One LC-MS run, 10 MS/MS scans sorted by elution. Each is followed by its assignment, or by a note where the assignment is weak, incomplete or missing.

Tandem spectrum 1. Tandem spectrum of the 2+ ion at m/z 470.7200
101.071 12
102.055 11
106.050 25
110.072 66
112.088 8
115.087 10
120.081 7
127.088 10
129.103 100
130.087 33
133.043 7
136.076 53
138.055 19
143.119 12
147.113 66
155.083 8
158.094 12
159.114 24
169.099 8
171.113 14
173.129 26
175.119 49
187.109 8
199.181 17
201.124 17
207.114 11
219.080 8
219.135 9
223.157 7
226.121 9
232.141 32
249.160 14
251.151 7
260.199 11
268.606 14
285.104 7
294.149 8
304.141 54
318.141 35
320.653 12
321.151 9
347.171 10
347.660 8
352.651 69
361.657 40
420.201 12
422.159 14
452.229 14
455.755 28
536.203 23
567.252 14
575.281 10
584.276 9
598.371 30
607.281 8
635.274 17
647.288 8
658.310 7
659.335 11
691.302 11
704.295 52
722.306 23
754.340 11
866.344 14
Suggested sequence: M(ox)HHNVSIS
Conf.: 0.85
Not ruled out: none
Peak identities: 352.651 = b6-18^2, 110.072 = H immonium, 704.295 = b6-18, 361.657 = b6^2, 318.141 = b5^2, 106.050 = y1, 722.306 = b6, 536.203 = b4, 201.124 = y2-18, 635.274 = b5, 268.606 = b4^2, 422.159 = b3, 219.135 = y2, 607.281 = a5, 658.310 = b6-64, 285.104 = b2

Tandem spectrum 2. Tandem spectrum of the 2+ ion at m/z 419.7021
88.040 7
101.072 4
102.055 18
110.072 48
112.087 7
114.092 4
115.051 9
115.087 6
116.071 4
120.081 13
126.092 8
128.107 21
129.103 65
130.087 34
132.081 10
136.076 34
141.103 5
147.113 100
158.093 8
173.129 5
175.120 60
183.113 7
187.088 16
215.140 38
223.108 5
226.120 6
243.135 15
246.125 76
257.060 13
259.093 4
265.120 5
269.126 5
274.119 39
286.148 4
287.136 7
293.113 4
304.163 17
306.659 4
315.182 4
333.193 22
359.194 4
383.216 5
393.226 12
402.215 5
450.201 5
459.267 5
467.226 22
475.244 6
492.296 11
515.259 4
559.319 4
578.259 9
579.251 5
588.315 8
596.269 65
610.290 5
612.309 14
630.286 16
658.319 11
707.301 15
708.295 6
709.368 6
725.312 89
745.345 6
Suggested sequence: none found

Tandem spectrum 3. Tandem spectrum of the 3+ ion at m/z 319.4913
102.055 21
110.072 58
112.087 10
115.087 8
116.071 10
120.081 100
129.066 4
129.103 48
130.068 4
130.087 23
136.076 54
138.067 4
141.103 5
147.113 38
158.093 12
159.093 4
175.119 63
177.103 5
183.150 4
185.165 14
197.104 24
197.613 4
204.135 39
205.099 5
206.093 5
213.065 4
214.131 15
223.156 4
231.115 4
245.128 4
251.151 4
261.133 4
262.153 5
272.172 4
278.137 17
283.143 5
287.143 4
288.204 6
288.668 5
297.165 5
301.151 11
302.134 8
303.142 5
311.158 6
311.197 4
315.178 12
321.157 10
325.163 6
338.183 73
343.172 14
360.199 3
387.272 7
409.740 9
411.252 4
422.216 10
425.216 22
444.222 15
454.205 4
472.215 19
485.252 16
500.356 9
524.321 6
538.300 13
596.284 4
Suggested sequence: GREEFYR
Conf.: 0.85
Not ruled out: none
Peak identities: 120.081 = F immonium, 338.183 = y2, 175.119 = y1, 136.076 = Y immonium, 197.104 = b2-17, 102.055 = E immonium, 472.215 = b4, 485.252 = y3, 444.222 = a4, 214.131 = b2, 343.172 = b3, 158.093 = y1-17, 315.178 = a3, 112.087 = R-17 immonium, 321.157 = y2-17, 325.163 = b3-18, 454.205 = b4-18, 596.284 = y4-18

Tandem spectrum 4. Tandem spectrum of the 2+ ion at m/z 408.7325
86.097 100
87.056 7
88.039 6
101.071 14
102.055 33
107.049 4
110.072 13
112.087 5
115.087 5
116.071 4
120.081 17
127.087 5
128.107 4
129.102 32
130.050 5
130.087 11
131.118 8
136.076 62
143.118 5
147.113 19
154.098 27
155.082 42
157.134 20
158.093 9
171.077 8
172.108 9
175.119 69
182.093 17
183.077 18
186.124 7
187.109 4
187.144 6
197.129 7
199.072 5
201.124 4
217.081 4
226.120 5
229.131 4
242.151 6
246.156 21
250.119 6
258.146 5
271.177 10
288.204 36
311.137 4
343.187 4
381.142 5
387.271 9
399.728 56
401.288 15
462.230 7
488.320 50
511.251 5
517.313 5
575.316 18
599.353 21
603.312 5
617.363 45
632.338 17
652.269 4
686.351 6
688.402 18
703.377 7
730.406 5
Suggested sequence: QAESLIR
Conf.: 0.99
Not ruled out: none
Peak identities: 86.097 = L/I immonium, 175.119 = y1, 399.728 = p-18^2, 488.320 = y4, 617.363 = y5, 288.204 = y2, 102.055 = E immonium, 599.353 = y5-18, 688.402 = y6, 183.077 = b2-17, 182.093 = b2-18, 401.288 = y3, 101.071 = a1, 271.177 = y2-17, 172.108 = a2, 158.093 = y1-17, 112.087 = R-17 immonium, 199.072 = internal ES-18, 511.251 = b5-18, 217.081 = internal ES, 201.124 = internal SL, 311.137 = b3-18

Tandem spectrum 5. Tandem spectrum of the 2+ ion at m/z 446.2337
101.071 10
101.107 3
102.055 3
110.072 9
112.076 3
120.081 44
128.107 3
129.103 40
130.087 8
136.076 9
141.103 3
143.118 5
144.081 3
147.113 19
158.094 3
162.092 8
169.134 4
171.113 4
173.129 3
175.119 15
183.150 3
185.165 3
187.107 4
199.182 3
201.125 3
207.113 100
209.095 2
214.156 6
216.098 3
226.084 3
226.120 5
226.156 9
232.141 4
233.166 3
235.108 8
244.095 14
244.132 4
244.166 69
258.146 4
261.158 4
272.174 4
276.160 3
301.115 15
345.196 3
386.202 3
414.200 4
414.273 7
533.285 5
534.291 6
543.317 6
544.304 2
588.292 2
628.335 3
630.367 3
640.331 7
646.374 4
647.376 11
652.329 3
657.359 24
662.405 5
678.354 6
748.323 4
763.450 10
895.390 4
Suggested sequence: SFNEGLPK
Conf.: 0.90
Not ruled out: none
Peak identities: 207.113 = a2, 244.166 = y2, 120.081 = F immonium, 129.103 = y1-18, 657.359 = y6, 147.113 = y1, 301.115 = internal NEG, 244.095 = internal NE, 226.156 = y2-18, 130.087 = y1-17, 235.108 = b2, 640.331 = y6-17, 414.273 = y4, 543.317 = y5, 143.118 = internal GL-28, 414.200 = internal NEGL, 171.113 = internal GL, 101.107 = K immonium, 102.055 = E immonium, 216.098 = internal NE-28, 226.084 = internal NE-18

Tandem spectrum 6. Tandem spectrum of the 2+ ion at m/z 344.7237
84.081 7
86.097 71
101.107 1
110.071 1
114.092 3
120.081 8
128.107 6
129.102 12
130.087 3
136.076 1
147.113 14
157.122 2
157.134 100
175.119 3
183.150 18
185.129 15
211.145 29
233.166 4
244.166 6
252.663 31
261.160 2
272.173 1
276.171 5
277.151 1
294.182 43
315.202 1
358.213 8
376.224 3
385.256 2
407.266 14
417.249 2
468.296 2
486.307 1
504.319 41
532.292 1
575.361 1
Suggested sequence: unknown

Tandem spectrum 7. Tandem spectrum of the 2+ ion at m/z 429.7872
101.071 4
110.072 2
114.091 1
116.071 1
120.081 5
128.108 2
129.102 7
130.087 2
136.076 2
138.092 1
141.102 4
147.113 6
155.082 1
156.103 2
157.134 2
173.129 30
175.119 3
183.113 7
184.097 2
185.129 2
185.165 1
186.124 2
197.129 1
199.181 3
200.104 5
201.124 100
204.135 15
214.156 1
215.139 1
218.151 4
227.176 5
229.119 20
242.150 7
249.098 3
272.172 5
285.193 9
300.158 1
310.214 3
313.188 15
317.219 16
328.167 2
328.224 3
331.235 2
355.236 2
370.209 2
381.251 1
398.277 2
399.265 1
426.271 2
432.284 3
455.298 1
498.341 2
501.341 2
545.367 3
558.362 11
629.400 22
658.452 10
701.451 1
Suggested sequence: TVLLTLAK
Conf.: 0.95
Not ruled out: none
Peak identities: 201.124 = b2, 173.129 = a2, 658.452 = y6, 129.102 = y1-18, 183.113 = b2-18, 147.113 = y1, 227.176 = internal LL, 218.151 = y2, 199.181 = internal LL-28, 328.224 = internal LLT, 432.284 = y4, 545.367 = y5, 310.214 = internal LLT-18, 157.134 = internal LA-28, 130.087 = y1-17, 331.235 = y3, 185.129 = internal LA, 215.139 = internal LT, 197.129 = internal LT-18, 399.265 = internal LTLA

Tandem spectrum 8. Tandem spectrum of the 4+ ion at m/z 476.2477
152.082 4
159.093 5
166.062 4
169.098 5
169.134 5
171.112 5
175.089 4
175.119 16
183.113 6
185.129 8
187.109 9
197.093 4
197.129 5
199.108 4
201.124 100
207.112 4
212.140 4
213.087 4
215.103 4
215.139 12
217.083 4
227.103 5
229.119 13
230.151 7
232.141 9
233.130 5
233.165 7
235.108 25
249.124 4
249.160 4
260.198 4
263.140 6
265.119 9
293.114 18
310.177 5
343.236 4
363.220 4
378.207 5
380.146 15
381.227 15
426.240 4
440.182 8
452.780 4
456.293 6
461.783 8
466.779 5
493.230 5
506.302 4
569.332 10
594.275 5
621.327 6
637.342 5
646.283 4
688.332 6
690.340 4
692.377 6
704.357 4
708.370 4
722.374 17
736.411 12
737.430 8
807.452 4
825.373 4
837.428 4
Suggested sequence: no peptide assigned

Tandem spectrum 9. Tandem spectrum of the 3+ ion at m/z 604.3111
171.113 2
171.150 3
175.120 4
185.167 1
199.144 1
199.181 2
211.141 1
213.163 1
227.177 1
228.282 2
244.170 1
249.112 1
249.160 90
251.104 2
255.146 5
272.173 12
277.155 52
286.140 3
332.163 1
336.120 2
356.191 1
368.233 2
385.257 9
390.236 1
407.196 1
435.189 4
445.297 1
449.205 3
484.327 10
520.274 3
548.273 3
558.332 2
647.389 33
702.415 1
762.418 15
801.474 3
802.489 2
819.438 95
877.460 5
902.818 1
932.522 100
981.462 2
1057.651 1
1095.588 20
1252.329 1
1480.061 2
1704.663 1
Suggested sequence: unassigned
Part of the spectrum fits: IYIGDYVLPR/2 at m/z 604.84, with 175.120 = y1, 272.173 = y2, 277.155 = b2, 385.257 = y3, 390.236 = b3, 484.327 = y4, 647.389 = y5, 762.418 = y6, 819.438 = y7, 932.522 = y8, 1095.588 = y9

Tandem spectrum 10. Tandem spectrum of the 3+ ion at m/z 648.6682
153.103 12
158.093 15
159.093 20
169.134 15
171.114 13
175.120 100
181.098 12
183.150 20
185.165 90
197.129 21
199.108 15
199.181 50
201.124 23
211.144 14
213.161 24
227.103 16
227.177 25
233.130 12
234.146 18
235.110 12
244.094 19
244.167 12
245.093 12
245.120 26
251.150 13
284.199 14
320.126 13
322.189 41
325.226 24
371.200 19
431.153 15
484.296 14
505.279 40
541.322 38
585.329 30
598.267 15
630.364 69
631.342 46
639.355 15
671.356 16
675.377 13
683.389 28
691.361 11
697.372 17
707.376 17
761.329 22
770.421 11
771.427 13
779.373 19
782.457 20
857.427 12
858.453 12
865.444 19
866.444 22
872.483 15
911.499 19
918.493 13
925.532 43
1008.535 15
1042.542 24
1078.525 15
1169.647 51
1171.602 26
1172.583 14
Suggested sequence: LVQDFGLEMEVAQHLSK
Conf.: 0.98
Not ruled out: none
Peak identities: 185.165 = a2, 683.389 = y6, 213.161 = b2, 1042.542 = y9, 782.457 = y7, 911.499 = y8, 234.146 = y2, 671.356 = y12^2, 484.296 = y4, 857.427 = y15-18^2

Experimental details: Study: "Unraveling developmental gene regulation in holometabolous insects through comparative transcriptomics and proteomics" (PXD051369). Material from Bombyx mori was analysed. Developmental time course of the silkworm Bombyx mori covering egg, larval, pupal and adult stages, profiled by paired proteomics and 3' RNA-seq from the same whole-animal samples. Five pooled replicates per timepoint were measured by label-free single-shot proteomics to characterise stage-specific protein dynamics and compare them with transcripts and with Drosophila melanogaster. Sample details: material: whole animal; time: pupa, day 3 post-pupation; stage: pupa. Protein cleavage by trypsin. Mass spectrometer Orbitrap Exploris 480, fragmentation HCD.